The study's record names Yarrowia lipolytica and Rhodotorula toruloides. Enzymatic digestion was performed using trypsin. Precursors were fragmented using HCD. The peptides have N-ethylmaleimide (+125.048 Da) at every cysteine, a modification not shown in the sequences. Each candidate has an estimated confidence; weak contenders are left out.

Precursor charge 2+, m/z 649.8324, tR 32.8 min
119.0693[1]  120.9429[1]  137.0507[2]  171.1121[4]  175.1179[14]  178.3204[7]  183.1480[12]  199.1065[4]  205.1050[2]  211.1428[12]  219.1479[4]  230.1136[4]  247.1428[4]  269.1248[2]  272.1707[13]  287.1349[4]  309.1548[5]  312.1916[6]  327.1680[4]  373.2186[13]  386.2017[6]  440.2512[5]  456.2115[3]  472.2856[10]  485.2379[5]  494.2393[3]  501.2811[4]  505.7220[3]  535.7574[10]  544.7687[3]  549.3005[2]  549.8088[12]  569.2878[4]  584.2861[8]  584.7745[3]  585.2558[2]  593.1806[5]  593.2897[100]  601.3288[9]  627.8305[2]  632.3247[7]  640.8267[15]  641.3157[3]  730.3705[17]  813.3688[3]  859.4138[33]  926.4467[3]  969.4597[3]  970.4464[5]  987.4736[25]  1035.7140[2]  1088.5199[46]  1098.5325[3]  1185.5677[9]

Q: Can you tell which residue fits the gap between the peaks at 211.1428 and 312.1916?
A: The residue matching the gap of 101.0488 is threonine (T), residue mass 101.0477.

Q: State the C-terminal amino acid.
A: R, arginine.

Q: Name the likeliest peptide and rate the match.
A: {"LPTQEEEVTPR": "99%"}

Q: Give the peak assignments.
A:
mz,ion
175.1179,y1
272.1707,y2
373.2186,y3
472.2856,y4
601.3288,y5
730.3705,y6
859.4138,y7
987.4736,y8
494.2393,y8(2+)
1088.5199,y9
544.7687,y9(2+)
1185.5677,y10
593.2897,y10(2+)
211.1428,b2
312.1916,b3
440.2512,b4
569.2878,b5
926.4467,b8
969.4597,y8-18
970.4464,y8-17
485.2379,y8-18(2+)
535.7574,y9-18(2+)
584.2861,y10-18(2+)
584.7745,y10-17(2+)
183.1480,a2
640.8267,parent-18(2+)
641.3157,parent-17(2+)
171.1121,internal PT-28
199.1065,internal PT
230.1136,internal TQ
309.1548,internal PTQ-18
327.1680,internal PTQ
456.2115,internal PTQE

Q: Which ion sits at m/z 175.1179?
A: That peak, m/z 175.1179, is y1: the last residue (R), charge 1+.

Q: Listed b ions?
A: b2, b3, b4, b5 and b8.